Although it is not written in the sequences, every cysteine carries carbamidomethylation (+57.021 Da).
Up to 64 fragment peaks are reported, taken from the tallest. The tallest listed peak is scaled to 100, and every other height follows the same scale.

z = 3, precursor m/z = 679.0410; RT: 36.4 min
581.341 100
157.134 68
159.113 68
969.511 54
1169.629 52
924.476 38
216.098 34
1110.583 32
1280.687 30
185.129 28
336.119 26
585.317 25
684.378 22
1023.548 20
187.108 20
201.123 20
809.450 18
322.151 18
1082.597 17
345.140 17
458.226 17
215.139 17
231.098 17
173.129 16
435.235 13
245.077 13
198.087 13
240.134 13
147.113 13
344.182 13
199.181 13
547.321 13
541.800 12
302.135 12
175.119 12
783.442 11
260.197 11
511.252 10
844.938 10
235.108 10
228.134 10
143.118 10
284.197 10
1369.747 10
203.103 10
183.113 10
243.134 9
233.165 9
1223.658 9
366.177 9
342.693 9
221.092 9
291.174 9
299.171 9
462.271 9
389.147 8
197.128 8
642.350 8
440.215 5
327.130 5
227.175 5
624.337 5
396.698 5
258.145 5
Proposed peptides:
1. ALNTELIGLSVDQ(+0.98)VPSHIK (98%)
Mods: deamidation on Q13
Calculated mass: 2034.0997 Da
Error: +0.7 ppm
Explained intensity: 46%
Protein match: Peroxiredoxin (COPRO5265_0056, B5Y6N1)
Protein's organism: Coprothermobacter proteolyticus
Observed mass: 2034.101 Da
Peak labels:
581.341 100 y5
157.134 68 a2
159.113 68 unknown
969.511 54 unknown
1169.629 52 unknown
924.476 38 y8
216.098 34 unknown
1110.583 32 y10
1280.687 30 y12
185.129 28 b2
336.119 26 unknown
585.317 25 unknown
684.378 22 unknown
1023.548 20 y9
187.108 20 unknown
201.123 20 unknown
809.450 18 y7
322.151 18 int(PSH)
1082.597 17 unknown
345.140 17 int(NTE)
458.226 17 int(LNTE)
215.139 17 unknown
231.098 17 unknown
173.129 16 unknown
435.235 13 int(PSHI)
245.077 13 unknown
198.087 13 unknown
240.134 13 int(GLS-H2O)
147.113 13 y1
344.182 13 int(TEL)
199.181 13 unknown
547.321 13 unknown
541.800 12 unknown
302.135 12 int(SVD)
175.119 12 unknown
783.442 11 unknown
260.197 11 y2
511.252 10 b5-H2O
844.938 10 unknown
235.108 10 unknown
228.134 10 unknown
143.118 10 unknown
284.197 10 int(LIG)
1369.747 10 unknown
203.103 10 unknown
183.113 10 unknown
243.134 9 unknown
233.165 9 unknown
1223.658 9 y11
366.177 9 unknown
342.693 9 unknown
221.092 9 unknown
291.174 9 y5^2+
299.171 9 b3
462.271 9 unknown
389.147 8 unknown
197.128 8 unknown
642.350 8 b6
440.215 5 unknown
327.130 5 int(NTE-H2O)
227.175 5 unknown
624.337 5 b6-H2O
396.698 5 unknown
258.145 5 int(GLS)

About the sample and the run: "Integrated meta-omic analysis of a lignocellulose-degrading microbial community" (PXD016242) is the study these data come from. Conditions of this sample: organism: SEM1b microbial consortium (Ruminiclostridium thermocellum, Coprothermobacter proteolyticus, Methanothermobacter thermautotrophicus and others); material: cells from culture; medium: spruce cellulose medium; time: 13 h. Protease used: trypsin. Fragmentation was carried out by HCD, with Q Exactive as the instrument.